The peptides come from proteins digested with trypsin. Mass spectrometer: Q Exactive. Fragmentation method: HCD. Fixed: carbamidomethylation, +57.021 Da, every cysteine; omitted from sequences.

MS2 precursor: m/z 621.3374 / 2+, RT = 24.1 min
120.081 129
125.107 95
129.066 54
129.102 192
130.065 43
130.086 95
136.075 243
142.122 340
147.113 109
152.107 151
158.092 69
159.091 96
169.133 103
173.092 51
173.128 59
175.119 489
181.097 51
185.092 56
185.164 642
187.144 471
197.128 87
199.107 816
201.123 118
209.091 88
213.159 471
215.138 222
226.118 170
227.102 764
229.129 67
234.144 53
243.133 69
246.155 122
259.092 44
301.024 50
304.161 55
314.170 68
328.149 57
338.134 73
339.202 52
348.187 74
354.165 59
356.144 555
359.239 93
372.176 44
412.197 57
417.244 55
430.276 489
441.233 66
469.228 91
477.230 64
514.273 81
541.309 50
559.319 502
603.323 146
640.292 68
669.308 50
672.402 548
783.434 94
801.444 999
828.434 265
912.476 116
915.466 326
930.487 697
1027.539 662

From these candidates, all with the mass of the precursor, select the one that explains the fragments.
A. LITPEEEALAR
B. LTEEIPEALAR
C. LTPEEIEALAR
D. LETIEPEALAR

C, sequence LTPEEIEALAR. A count of matched b and y ions gives 5 for A, 8 for B, 12 for C and 6 for D.

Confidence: 99%
Ion assignments: 158.092 is y1-17, 175.119 is y1, 181.097 is int. TP-18, 187.144 is a2, 197.128 is b2-18, 199.107 is int. TP, 209.091 is int. PE-18, 215.138 is b2, 227.102 is int. PE, 229.129 is y2-17, 243.133 is int. EI, 246.155 is y2, 259.092 is int. EE, 314.170 is int. IEA, 328.149 is int. TPE, 338.134 is int. PEE-18, 354.165 is int. EEI-18, 356.144 is int. PEE, 359.239 is y3, 372.176 is int. EEI, 430.276 is y4, 441.233 is b4, 469.228 is int. PEEI, 514.273 is y9^2, 541.309 is y5-18, 559.319 is y5, 669.308 is int. PEEIEA, 672.402 is y6, 783.434 is y7-18, 801.444 is y7, 912.476 is y8-18, 930.487 is y8, 1027.539 is y9